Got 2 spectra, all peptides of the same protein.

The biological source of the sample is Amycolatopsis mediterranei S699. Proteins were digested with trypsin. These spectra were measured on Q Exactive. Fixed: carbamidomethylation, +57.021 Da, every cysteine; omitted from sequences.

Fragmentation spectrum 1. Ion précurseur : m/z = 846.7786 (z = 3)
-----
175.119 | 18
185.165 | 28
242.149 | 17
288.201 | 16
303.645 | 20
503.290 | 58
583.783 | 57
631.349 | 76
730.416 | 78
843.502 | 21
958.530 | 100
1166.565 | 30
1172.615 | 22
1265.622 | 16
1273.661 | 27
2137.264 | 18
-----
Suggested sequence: IQVEHTVTEEVTDVDLVQSQLR
Certainty: good, 90%
Peak identities: y8 = 958.530 | y6 = 730.416 | y5 = 631.349 | y4 = 503.290 | b10++ = 583.783 | b10 = 1166.565 | y11 = 1273.661 | y10 = 1172.615 | y7 = 843.502 | y1 = 175.119 | b2 = 242.149 | b11 = 1265.622 | y2 = 288.201

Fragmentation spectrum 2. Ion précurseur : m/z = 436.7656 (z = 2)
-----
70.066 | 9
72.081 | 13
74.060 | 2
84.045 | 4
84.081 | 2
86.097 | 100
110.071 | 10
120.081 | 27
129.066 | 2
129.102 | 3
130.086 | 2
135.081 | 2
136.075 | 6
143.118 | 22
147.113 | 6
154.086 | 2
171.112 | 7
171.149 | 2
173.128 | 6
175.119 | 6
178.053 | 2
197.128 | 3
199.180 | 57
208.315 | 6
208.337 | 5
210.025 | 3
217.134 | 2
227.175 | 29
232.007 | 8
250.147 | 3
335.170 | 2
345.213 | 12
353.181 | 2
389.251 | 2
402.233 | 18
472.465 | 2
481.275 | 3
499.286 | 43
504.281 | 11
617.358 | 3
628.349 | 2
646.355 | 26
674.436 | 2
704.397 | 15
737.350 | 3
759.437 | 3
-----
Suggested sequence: LLFPGPTK
Certainty: firm, 99%
Peak identities: immonium L/I = 86.097 | a2 = 199.180 | y5 = 499.286 | b2 = 227.175 | immonium F = 120.081 | y6 = 646.355 | y4 = 402.233 | y3 = 345.213 | immonium P = 70.066 | y1 = 147.113 | y5-H2O = 481.275 | y5++ = 250.147 | y7 = 759.437 | y1-H2O = 129.102 | y6-H2O = 628.349 | immonium K-NH3 = 84.081 | internal PGPT = 353.181 | immonium T = 74.060 | y1-NH3 = 130.086
Probably co-isolated: GLSLDITR, 2+, precursor 437.75. Ions: b2 = 171.112 | y1 = 175.119 | y3 = 389.251 | y4 = 504.281 | y5 = 617.358 | y6 = 704.397

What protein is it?
Pyruvate carboxylase (RAM_08940, A0A9R0NT92).

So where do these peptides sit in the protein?
IQVEHTVTEEVTDVDLVQSQLR (293-314), LLFPGPTK (959-966).

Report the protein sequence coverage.
30 of 1125 residues (3%).